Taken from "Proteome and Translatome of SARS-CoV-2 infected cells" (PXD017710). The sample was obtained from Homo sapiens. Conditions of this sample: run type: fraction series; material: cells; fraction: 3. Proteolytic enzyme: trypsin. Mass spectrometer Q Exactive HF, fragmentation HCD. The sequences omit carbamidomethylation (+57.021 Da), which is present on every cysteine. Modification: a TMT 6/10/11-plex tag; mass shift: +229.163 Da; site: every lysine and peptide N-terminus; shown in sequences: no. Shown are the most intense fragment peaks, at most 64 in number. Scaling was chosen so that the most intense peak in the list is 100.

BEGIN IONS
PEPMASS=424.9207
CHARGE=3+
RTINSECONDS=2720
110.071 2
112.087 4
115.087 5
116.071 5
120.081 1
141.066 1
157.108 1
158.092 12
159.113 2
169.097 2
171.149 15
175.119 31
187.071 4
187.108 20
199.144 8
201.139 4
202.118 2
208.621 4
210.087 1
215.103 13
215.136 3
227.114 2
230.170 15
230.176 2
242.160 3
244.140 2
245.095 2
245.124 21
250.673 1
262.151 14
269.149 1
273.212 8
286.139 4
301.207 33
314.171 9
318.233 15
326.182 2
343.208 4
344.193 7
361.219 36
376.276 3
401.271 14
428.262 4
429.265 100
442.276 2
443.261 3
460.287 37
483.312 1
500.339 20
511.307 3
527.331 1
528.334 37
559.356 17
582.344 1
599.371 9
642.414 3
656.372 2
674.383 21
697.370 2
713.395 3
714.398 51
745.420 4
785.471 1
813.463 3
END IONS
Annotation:
mz,ion
429.27,b(2)
714.40,b(5)
460.29,y(4)
528.33,b(3)
361.22,y(3)
301.21,b(1)
175.12,y(1)
674.38,y(6)
245.12,y(2)-NH3
500.34,a(3)
187.11,int VS
559.36,y(5)
230.17,intact tag
171.15,int VV-CO
401.27,a(2)
262.15,y(2)
215.10,int DV
158.09,y(1)-NH3
599.37,b(4)
314.17,int DVV
273.21,a(1)
199.14,int VV
344.19,y(3)-NH3
187.07,int AD
745.42,y(7)
112.09,imm. R-NH3
343.21,y(3)-H2O
286.14,int VAD
511.31,b(3)-NH3
813.46,b(6)
443.26,y(4)-NH3
442.28,y(4)-H2O
697.37,b(5)-NH3
656.37,y(6)-H2O
244.14,y(2)-H2O
159.11,int VS-CO
169.10,int VS-H2O
582.34,b(4)-NH3
157.11,y(1)-H2O
785.47,a(6)
Interpretation: AQVADVVVSR
P(correct): 0.99
PTMs: only the fixed ones | Calculated monoisotopic mass: 1271.7400 Da | Precursor error: +0.2 ppm | Species: Homo sapiens